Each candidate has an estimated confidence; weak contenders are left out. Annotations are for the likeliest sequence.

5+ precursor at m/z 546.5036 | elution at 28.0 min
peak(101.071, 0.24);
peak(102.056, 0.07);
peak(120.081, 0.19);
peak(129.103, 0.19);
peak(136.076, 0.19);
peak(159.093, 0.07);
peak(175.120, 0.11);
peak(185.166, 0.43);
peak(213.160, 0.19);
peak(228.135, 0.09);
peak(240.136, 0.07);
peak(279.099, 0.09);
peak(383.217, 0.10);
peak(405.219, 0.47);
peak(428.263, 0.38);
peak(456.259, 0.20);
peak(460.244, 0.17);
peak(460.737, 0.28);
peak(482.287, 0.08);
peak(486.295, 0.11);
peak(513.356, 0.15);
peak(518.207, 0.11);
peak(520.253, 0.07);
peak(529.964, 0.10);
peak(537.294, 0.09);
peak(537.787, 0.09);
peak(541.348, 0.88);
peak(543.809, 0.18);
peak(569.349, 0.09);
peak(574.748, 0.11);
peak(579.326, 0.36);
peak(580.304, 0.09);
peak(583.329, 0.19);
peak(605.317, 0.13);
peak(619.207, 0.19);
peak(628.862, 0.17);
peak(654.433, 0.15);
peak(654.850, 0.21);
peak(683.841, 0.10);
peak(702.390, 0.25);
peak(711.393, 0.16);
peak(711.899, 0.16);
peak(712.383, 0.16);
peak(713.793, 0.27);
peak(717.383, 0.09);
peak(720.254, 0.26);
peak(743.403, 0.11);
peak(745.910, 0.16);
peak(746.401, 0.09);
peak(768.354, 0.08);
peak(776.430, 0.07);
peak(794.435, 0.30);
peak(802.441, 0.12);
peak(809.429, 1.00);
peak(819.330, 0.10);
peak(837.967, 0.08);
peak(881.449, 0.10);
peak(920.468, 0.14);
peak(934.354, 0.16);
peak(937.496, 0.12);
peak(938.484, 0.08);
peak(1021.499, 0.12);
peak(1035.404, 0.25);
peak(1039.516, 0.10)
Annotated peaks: 175.120 y1+, 383.217 y3+, 482.287 y4+, 583.329 y5+, 712.383 y6+, 809.429 y7+, 405.219 y7++, 937.496 y8+, 428.263 b4+, 541.348 b5+, 654.433 b6+, 605.317 b11++, 654.850 b12++, 711.393 b13++, 920.468 y8-NH3+, 460.244 y8-H2O++, 460.737 y8-NH3++, 702.390 b13-H2O++, 802.441 b15-H2O++, 837.967 b16-H2O++, 513.356 a5+, 185.166 internal VI-CO, 213.160 internal VI, 228.135 internal VQ, 101.071 immonium Q, 102.056 immonium E, 711.899 b13++ 13C
Possible sequences: {"TRAVIITDSDHVILSAVQPETVAHR": "99%"}
Mods: none
Chemical formula: C118H198N36O38
Precursor mass error: +5.4 ppm
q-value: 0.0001
Order not fixed by the main ion series: T1-V4, T7-H11, L14-V17, A23-H24

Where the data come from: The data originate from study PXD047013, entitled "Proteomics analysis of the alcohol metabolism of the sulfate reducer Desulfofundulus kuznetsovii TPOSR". Sampled organism(s): Desulfofundulus sp. TPOSR. Conditions of this sample: strain: TPOSR (DSM 110707); genome: GCF_011393055.1; material: cells; treatment: lactate (20 mM) as electron donor; time: mid-exponential phase. Digestion protease: trypsin. Instrument: Orbitrap Exploris 480, HCD.